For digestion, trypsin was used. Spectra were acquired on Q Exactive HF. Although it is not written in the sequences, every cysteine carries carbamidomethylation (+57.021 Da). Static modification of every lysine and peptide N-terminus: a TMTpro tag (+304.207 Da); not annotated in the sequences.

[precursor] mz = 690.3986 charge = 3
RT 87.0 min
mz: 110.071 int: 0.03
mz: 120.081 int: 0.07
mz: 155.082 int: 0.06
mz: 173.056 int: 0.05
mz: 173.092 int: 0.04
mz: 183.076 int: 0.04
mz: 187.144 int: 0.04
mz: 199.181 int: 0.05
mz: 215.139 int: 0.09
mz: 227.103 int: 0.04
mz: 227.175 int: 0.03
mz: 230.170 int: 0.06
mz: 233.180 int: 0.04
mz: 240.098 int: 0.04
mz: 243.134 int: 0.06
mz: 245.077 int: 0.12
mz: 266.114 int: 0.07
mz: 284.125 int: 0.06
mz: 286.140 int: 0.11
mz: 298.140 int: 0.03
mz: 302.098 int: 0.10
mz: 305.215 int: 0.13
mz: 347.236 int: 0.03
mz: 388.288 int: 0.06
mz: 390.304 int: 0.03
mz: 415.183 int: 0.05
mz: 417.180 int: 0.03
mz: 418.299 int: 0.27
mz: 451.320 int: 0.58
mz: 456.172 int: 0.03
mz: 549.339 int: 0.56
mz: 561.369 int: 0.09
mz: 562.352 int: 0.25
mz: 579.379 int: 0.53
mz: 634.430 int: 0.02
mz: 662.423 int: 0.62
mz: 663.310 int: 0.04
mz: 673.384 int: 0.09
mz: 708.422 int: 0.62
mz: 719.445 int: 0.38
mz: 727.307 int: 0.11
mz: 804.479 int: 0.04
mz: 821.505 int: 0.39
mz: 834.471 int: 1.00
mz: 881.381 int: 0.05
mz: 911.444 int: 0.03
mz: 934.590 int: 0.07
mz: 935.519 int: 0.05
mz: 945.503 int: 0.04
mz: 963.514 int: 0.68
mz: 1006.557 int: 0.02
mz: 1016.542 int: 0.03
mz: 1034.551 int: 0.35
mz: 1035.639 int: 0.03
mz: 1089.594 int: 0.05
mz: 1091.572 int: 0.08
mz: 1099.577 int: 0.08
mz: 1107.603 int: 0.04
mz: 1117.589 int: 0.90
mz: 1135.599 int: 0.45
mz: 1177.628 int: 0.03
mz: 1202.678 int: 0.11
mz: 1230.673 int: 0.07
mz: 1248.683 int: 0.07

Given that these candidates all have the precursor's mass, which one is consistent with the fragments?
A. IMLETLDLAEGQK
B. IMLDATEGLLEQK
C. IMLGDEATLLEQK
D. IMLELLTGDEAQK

Choose C, IMLGDEATLLEQK.

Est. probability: 99%
Ions assigned:
155.082 internal AT-H2O
173.056 internal GD
173.092 internal AT
187.144 internal TL-CO
199.181 internal LL-CO
215.139 internal TL
227.175 internal LL
243.134 internal LE
245.077 internal DE
286.140 internal LGD
302.098 internal GDE
305.215 tag ion
390.304 a1
415.183 internal LGDE
417.180 internal MLGD
418.299 b1
451.320 y1
549.339 b2
561.369 y2-H2O
562.352 y2-NH3
579.379 y2
634.430 a3
662.423 b3
708.422 y3
719.445 b4
804.479 y4-NH3
821.505 y4
834.471 b5
934.590 y5
935.519 a6
945.503 b6-H2O
963.514 b6
1006.557 a7
1016.542 b7-H2O
1034.551 b7
1035.639 y6
1107.603 a8
1117.589 b8-H2O
1135.599 b8
1230.673 b9-H2O
1248.683 b9